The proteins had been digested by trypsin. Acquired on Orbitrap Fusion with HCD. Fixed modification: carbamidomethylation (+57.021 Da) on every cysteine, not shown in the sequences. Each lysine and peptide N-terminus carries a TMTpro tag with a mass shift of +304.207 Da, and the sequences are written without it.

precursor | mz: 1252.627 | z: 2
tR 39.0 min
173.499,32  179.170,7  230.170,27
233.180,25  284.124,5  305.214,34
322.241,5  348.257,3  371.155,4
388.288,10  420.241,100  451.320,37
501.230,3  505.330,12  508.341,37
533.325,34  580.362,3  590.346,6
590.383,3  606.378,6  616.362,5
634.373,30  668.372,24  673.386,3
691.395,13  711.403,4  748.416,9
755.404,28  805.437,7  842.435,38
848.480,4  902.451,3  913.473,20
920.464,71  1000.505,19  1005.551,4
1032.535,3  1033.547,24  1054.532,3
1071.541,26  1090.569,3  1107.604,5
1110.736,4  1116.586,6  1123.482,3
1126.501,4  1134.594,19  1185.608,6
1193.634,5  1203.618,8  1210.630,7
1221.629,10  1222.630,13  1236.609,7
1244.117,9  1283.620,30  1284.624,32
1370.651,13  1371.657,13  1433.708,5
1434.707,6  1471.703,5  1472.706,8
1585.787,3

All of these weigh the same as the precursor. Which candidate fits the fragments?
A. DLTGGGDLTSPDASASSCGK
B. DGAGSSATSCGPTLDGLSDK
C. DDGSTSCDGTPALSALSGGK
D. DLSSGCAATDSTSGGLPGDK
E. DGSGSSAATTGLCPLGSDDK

DLTGGGDLTSPDASASSCGK, choice A.

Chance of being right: 0.99
What each peak is: y1 = 451.320, y2 = 508.341, y3 = 668.372, y4 = 755.404, y5 = 842.435, y6 = 913.473, y7 = 1000.505, y8 = 1071.541, y10 = 1283.620, y11 = 1370.651, y12 = 1471.703, b1 = 420.241, b2 = 533.325, b3 = 634.373, b4 = 691.395, b5 = 748.416, b6 = 805.437, b7 = 920.464, b8 = 1033.547, b9 = 1134.594, b10 = 1221.629, b12 = 1433.708, b3-H2O = 616.362, b4-H2O = 673.386, b7-H2O = 902.451, b9-H2O = 1116.586, b10-H2O = 1203.618, a2 = 505.330, a3 = 606.378, a8 = 1005.551, a10 = 1193.634, precursor-NH3(2+) = 1244.117, internal PDA = 284.124, internal SPDA = 371.155, whole tag = 305.214, b10 13C = 1222.630, y10 13C = 1284.624, y11 13C = 1371.657, b12 13C = 1434.707, y12 13C = 1472.706